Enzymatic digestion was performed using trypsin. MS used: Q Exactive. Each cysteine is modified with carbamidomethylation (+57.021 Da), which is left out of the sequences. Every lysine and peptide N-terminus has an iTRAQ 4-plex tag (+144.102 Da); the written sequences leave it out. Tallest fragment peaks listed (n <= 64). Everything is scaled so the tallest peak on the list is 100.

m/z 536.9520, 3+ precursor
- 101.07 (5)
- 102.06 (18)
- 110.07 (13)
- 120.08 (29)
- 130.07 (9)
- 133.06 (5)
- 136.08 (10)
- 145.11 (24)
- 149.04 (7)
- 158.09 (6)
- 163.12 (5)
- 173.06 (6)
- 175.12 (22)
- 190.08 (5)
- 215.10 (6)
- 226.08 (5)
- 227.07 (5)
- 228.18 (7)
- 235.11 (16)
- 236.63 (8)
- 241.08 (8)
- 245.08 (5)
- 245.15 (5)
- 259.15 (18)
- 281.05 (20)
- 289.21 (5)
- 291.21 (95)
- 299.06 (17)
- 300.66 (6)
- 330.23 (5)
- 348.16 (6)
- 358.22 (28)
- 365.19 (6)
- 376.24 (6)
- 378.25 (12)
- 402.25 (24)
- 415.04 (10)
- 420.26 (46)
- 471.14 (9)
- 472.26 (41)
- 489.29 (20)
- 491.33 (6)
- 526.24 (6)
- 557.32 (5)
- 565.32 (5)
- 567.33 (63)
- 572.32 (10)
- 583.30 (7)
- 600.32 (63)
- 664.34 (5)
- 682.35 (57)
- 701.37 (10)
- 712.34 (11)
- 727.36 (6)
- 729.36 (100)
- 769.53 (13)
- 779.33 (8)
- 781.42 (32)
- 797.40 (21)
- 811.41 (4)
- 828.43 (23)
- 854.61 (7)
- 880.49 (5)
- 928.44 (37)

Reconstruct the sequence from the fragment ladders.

For the precursor at m/z 536.9520 in charge state 3+, the neutral mass is 1607.834 Da.

y series, C-terminal end first, starting from the mass of water plus a proton (19.018):
y1 291.21: +272.19 = K(+144.10)
y2 420.26: +129.05 = E
y3 567.33: +147.07 = F
y4 682.35: +115.02 = D
y5 781.42: +99.07 = V
y6 880.49: +99.07 = V
Delta mass, final y ion to intact peptide (MH+): 728.35 = a gap of unknown composition

b series, read from the N-terminus, starting from a proton (1.007):
b1 259.15: +258.14 = N with the terminal +144.10
b2 358.22: +99.07 = V
b3 472.26: +114.04 = N
b4 600.32: +128.06 = Q
b5 729.36: +129.04 = E
b6 828.43: +99.07 = V

Assigned peptide NVNQEVVDFEK, theoretical mass 1607.840 Da.

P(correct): 0.99
Marked peaks:
  101.07 Imm-Q
  102.06 Imm-E
  120.08 Imm-F
  145.11 whole tag
  215.10 int(VD)
  259.15 b1+
  291.21 y1+
  330.23 a2+
  358.22 b2+
  402.25 y2-H2O+
  420.26 y2+
  472.26 b3+
  567.33 y3+
  572.32 a4+
  583.30 b4-NH3+
  600.32 b4+
  664.34 y4-H2O+
  682.35 y4+
  701.37 a5+
  712.34 b5-NH3+
  729.36 b5+
  781.42 y5+
  811.41 b6-NH3+
  828.43 b6+
  880.49 y6+